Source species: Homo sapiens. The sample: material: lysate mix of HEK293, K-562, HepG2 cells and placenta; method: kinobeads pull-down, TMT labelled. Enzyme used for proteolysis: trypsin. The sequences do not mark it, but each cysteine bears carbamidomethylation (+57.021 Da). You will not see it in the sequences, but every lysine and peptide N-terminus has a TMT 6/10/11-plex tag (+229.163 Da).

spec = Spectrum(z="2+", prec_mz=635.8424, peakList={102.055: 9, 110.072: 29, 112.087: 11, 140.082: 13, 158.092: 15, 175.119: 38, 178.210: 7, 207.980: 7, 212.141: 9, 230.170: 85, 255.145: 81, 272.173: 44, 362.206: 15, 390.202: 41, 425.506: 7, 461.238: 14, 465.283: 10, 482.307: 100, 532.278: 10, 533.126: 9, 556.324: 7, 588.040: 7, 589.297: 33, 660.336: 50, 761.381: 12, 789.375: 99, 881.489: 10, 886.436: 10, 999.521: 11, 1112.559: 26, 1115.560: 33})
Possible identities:
1. CAAGAEPLPR [very strong]
Molecular formula: C51[13C]4H92N15[15N]O16S
Theoretical neutral mass: 1269.6702 Da
Mass error: +0.0 ppm
Matched intensity: 82%
Bonds covered: 9 of 9
From protein: Wee1-like protein kinase (WEE1, P30291)
Neutral mass: 1269.670 Da
Specificity: one end was not made by the enzyme
Interpreted peaks:
482.31 → y4
789.38 → b6
230.17 → tag ion
255.15 → y2-17
660.34 → b5
272.17 → y2
390.20 → b1
175.12 → y1
589.30 → b4
362.21 → a1
158.09 → y1-17
461.24 → b2
761.38 → a6
999.52 → b8
112.09 → Imm-R-17
886.44 → b7
881.49 → y9
465.28 → y4-17
532.28 → b3
102.06 → Imm-E